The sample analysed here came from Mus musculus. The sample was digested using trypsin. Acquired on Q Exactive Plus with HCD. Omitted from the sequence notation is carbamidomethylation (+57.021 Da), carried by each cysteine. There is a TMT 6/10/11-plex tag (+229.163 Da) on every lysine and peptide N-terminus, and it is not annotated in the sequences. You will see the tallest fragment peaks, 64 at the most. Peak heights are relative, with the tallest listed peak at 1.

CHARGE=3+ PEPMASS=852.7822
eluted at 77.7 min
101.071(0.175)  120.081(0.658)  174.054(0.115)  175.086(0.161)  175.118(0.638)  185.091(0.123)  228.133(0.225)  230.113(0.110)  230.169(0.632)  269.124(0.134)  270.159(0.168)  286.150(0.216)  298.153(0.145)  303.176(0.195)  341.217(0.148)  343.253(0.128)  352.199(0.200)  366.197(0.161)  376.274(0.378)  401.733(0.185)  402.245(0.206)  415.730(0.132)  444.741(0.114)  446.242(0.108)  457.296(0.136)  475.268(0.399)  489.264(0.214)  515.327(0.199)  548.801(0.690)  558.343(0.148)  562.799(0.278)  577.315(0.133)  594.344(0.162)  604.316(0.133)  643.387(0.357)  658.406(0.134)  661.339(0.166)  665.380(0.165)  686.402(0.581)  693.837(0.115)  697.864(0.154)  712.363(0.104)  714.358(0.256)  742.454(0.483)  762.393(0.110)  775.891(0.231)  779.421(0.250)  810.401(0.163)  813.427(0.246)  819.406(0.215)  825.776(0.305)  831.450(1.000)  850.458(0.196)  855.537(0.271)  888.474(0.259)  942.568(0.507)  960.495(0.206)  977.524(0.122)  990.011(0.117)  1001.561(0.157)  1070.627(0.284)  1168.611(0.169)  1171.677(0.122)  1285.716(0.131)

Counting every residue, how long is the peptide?
A total of 19 residues.

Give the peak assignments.
175.12 [y1], 303.18 [y2], 402.25 [y3], 515.33 [y4], 643.39 [y5], 742.45 [y6], 855.54 [y7], 942.57 [y8], 1070.63 [y9], 1171.68 [y10], 1285.72 [y11], 446.24 [b2], 366.20 [b4^2+], 415.73 [b5^2+], 977.52 [b6], 489.26 [b6^2+], 562.80 [b7^2+], 286.15 [y2-NH3], 714.36 [b4-NH3], 813.43 [b5-NH3], 960.50 [b6-NH3], 831.45 [p-CH4SO^3+], 341.22 [int(IVQ)], 101.07 [Q immonium], 120.08 [F immonium], 230.17 [whole tag]

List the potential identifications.
  SEREVFFM(ox)NTQSIVQLVQR (confidence 99%)

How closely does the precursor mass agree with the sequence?
That is an error of -4.7 ppm, since the calculated m/z is 852.7862.

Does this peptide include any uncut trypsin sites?
1 (after R3).